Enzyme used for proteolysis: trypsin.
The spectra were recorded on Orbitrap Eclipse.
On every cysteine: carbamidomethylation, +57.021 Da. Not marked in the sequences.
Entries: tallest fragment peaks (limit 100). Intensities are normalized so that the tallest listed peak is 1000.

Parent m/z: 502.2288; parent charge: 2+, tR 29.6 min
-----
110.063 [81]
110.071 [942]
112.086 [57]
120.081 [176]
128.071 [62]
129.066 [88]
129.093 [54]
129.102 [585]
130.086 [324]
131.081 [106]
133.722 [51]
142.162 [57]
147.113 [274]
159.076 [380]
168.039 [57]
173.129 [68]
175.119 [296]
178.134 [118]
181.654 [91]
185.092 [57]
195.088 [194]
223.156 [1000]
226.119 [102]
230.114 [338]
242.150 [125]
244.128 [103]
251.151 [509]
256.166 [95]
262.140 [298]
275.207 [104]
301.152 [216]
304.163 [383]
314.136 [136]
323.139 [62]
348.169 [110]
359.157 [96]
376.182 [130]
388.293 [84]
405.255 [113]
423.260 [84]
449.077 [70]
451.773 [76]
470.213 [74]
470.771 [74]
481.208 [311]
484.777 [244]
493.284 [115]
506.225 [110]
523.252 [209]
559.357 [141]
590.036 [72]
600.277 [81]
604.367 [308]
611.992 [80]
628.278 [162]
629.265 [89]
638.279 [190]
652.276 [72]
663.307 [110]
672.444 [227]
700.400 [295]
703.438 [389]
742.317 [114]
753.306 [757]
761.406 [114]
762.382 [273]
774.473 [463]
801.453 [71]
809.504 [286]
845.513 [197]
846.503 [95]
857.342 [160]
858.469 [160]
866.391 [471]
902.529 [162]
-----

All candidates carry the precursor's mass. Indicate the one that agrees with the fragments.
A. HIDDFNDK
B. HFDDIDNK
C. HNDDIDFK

A
Matches (b and y ions) = 12 for A, 5 for B and 3 for C.

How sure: very strong
Fragment annotation:
H immonium: 110.071
F immonium: 120.081
y1-H2O: 129.102
y1-NH3: 130.086
y1: 147.113
a2: 223.156
y2-H2O: 244.128
b2: 251.151
y2: 262.140
b3-H2O: 348.169
y3-NH3: 359.157
y3: 376.182
b4: 481.208
y4-NH3: 506.225
y4: 523.252
a5: 600.277
b5: 628.278
y5: 638.279
b6: 742.317
y6: 753.306
b7: 857.342
y7: 866.391
Apparently also in the isolation window: TGAAVTDIKK [z=2] - b2 159.076, b3 230.114, y2 275.207, b4 301.152, y3 388.293, y5 604.367, y6 703.438, y7 774.473, y8 845.513, y9 902.529